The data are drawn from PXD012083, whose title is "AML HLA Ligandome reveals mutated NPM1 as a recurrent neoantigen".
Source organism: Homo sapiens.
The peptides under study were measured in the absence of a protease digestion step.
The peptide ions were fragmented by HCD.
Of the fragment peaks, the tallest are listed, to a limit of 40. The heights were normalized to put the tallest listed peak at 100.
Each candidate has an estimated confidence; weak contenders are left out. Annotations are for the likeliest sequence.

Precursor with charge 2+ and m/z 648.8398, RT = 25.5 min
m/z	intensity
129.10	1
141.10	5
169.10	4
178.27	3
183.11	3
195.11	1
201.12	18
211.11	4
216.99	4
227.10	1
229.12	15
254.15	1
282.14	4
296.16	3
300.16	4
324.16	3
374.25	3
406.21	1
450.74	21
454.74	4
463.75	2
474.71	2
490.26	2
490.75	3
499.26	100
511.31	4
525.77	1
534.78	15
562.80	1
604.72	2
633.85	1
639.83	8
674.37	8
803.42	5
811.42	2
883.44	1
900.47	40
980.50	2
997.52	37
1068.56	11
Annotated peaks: 374.25 [y3 +RKA] | 511.31 [y4 +H] | 674.37 [y5 +Y] | 803.42 [y6 +E] | 900.47 [y7 +P] | 450.74 [y7 2+] | 997.52 [y8 +P] | 499.26 [y8 2+] | 1068.56 [y9 +A] | 534.78 [y9 2+] | 229.12 [b2 +EV] | 300.16 [b3 +A] | 883.44 [y7-NH3] | 980.50 [y8-NH3] | 490.26 [y8-H2O 2+] | 490.75 [y8-NH3 2+] | 525.77 [y9-H2O 2+] | 211.11 [b2-H2O] | 282.14 [b3-H2O] | 201.12 [a2] | 639.83 [p-H2O 2+] | 141.10 [int(AP-CO)] | 169.10 [int(AP)] | 195.11 [int(PP)] | 227.10 [int(PE)] | 324.16 [int(PPE)] | 811.42 [int(PEYHRK)]
Top hit: EVAPPEYHRKA, probability 99%
Elemental formula: C58H89N17O17
Monoisotopic mass: 1295.6622 Da
Error: +2.2 ppm
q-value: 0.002
Protein match: Mortality factor 4-like protein 1 (MORF4L1, Q9UBU8)
Protein's organism: Homo sapiens
Precursor neutral mass: 1295.665 Da
Order not fixed by the main ion series: E1-V2, R9-A11